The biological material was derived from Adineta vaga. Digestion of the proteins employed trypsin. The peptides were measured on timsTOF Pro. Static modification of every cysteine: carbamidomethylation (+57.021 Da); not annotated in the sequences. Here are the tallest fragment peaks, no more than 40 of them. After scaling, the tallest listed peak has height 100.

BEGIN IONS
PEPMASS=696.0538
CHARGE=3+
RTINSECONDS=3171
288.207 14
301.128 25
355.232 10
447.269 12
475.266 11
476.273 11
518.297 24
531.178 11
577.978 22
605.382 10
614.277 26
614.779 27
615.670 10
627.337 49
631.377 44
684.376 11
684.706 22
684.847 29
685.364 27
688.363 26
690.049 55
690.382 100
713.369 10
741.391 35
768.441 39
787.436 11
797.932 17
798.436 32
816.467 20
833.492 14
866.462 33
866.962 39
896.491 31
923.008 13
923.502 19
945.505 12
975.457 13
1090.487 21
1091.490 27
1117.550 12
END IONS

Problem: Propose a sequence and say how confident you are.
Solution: QLIHLIDTQQQHLTELR (prob. 0.99)

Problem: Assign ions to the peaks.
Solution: 288.207 -> y2, 355.232 -> b3, 475.266 -> b4-17, 518.297 -> y4, 577.978 -> y14^3+, 605.382 -> b5, 615.670 -> y15^3+, 627.337 -> y10^2+, 631.377 -> y5, 684.847 -> y11^2+, 690.049 -> precursor-18^3+, 690.382 -> precursor-17^3+, 741.391 -> y12^2+, 768.441 -> y6, 797.932 -> y13^2+, 816.467 -> b7-17, 833.492 -> b7, 866.462 -> y14^2+, 866.962 -> y14^2+ isotope, 896.491 -> y7, 923.008 -> y15^2+, 923.502 -> y15^2+ isotope